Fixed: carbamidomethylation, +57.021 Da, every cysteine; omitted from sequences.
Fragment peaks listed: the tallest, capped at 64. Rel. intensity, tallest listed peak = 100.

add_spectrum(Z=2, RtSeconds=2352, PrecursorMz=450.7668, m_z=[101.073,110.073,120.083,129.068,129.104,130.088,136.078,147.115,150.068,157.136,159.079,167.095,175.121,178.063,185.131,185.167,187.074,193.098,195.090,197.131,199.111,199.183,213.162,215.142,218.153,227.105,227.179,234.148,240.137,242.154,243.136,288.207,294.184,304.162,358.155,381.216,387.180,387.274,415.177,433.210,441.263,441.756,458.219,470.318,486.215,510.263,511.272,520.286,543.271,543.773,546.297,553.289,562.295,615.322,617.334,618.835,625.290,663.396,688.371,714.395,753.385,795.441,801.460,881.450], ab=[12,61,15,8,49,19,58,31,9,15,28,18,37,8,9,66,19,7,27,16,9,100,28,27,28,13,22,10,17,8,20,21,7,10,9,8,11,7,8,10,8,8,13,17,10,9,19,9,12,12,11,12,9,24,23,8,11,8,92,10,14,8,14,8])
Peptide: VLAALEER
P(correct): 99%
Mods: none; Calculated monoisotopic mass: 899.5076 Da; Error: +12.7 ppm; Precursor neutral mass: 899.519 Da
Peaks accounted for: 175.121 is y1, 185.167 is a2, 213.162 is b2, 433.210 is y3, 546.297 is y4, 617.334 is y5, 688.371 is y6, 801.460 is y7
Likely co-fragmented peptide: LLELQKDYEAK [z=3] - 147.115 is y1, 218.153 is y2, 227.179 is b2, 510.263 is y4, 625.290 is y5, 753.385 is y6, 881.450 is y7

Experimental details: Recorded for this sample: material: bacterial cells; medium: meat simulation medium; time: exponential growth phase. Digestion was done with trypsin. The mass spectrometer used was Q Exactive HF-X, with HCD as the fragmentation method.